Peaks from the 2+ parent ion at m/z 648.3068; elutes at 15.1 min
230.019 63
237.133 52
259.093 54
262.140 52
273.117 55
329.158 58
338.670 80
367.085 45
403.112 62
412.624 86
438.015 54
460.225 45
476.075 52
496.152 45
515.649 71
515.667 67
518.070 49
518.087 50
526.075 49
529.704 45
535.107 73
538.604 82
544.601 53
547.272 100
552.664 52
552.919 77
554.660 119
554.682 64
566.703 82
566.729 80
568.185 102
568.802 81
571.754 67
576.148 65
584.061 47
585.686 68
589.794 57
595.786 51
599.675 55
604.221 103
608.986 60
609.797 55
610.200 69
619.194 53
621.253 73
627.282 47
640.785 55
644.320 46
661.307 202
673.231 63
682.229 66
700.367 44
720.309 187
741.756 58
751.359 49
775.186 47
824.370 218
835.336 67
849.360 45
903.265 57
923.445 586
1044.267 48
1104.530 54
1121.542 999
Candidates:
  SSPTVYNSPTDK 99%
Modified residues: none
Monoisotopic mass: 1294.6041 Da
Precursor error: -3.9 ppm
Intensity explained: 39%
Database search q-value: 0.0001
From protein: Transmembrane protein 209 (TMEM209, E1BBC2)
Location: 241-252
Taxon: Bos taurus
Neutral mass: 1294.599 Da
Peak annotations: y2 = 262.140 | y5 = 547.272 | y11-H2O(2+) = 595.786 | y6 = 661.307 | y7 = 824.370 | y8 = 923.445 | y10-NH3 = 1104.530 | y10 = 1121.542

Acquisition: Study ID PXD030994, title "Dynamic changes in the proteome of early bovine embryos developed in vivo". Species of origin: Bos taurus. The study follows proteome changes across preimplantation development of bovine embryos produced in vivo in superovulated, inseminated donor cows. Pools of embryos at successive stages (8-12 cell, morula, compact morula, blastocyst in these runs) were compared by label-free spectral counting, with pairwise comparisons between consecutive stages. Experimental condition: strain: Holstein (donor dams); material: pooled embryos; setting: developed in vivo; time: blastocyst. Peptides were produced with trypsin as the protease. MS/MS acquired on timsTOF Pro.